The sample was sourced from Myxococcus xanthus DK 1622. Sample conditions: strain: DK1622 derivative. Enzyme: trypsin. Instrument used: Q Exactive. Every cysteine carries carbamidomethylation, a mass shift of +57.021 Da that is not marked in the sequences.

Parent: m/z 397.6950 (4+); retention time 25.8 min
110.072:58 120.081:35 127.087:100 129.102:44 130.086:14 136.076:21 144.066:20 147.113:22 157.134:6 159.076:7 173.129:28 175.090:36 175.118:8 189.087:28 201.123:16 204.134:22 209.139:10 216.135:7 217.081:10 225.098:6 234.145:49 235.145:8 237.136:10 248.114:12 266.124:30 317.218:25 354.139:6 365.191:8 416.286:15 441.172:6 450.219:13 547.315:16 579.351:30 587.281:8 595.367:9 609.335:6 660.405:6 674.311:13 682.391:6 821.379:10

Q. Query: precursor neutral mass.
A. Neutral mass: 1586.751 Da; formula: (m/z − 1.00728) × 4.

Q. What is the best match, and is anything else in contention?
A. AMGAHVTVFSHTDSK, near certain, 99%

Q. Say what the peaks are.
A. 110.072 -> imm. H, 120.081 -> imm. F, 129.102 -> y1-H2O, 130.086 -> y1-NH3, 147.113 -> y1, 175.090 -> y3++, 216.135 -> y2-H2O, 234.145 -> y2, 266.124 -> GAH internal, 354.139 -> HTD internal, 365.191 -> GAHV internal, 441.172 -> SHTD internal, 450.219 -> y4, 587.281 -> y5, 674.311 -> y6, 821.379 -> y7

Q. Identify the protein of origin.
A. Oxidoreductase, zinc-binding dehydrogenase family (MXAN_7323, Q1CVY7), residues 197 to 211.